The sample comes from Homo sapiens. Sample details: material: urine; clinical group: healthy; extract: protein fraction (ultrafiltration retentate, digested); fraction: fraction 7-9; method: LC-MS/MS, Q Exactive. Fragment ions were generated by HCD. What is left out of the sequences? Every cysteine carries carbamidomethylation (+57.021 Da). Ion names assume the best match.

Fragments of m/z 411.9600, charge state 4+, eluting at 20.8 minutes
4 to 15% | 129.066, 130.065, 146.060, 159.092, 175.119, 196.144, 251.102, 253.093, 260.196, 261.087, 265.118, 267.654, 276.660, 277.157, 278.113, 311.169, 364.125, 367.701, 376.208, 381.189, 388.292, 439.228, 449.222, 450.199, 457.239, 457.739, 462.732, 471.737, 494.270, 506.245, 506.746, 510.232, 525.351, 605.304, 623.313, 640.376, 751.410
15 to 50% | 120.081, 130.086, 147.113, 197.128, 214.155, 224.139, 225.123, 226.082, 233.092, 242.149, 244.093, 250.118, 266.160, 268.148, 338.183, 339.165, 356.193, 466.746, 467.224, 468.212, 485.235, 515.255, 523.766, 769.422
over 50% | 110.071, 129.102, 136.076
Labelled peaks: 147.113 [y1] | 260.196 [y2] | 388.292 [y3] | 525.351 [y4] | 640.376 [y5] | 769.422 [y6] | 466.746 [y7++] | 242.149 [b2] | 356.193 [b3] | 485.235 [b4] | 129.102 [y1-H2O] | 130.086 [y1-NH3] | 751.410 [y6-H2O] | 376.208 [y6-H2O++] | 457.739 [y7-H2O++] | 515.255 [y8-H2O++] | 224.139 [b2-H2O] | 225.123 [b2-NH3] | 338.183 [b3-H2O] | 339.165 [b3-NH3] | 467.224 [b4-H2O] | 468.212 [b4-NH3] | 214.155 [a2] | 457.239 [a4] | 226.082 [internal NE-H2O] | 244.093 [internal NE] | 253.093 [internal DH] | 266.160 [internal HK] | 381.189 [internal DHK] | 494.270 [internal DHKL] | 510.232 [internal EDHK] | 110.071 [H immonium] | 136.076 [Y immonium]
Top hit: QLNEIN[Deamidated]YEDHKLK
Confidence: leaning, 65%
Close rivals: QLNEINYEDHKLK isolated at M+1 [doubtful, 30%]